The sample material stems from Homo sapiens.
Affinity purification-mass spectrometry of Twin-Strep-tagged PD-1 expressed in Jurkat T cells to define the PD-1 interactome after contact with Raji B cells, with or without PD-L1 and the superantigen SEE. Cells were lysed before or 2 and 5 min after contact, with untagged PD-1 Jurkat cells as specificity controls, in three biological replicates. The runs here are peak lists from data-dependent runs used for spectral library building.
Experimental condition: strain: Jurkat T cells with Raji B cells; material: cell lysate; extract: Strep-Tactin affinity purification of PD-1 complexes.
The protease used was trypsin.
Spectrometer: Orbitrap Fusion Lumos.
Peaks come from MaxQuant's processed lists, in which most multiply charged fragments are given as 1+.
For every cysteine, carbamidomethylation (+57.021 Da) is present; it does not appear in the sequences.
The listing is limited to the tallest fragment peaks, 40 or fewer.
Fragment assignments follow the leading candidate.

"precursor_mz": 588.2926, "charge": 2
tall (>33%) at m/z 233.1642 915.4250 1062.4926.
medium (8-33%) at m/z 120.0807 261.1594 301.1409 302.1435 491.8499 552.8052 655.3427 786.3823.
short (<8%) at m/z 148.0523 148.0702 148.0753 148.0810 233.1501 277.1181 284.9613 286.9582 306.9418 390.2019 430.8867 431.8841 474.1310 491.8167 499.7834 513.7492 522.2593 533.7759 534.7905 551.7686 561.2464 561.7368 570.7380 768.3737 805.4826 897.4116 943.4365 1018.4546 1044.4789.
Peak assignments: no assignments
Candidate peptides: none found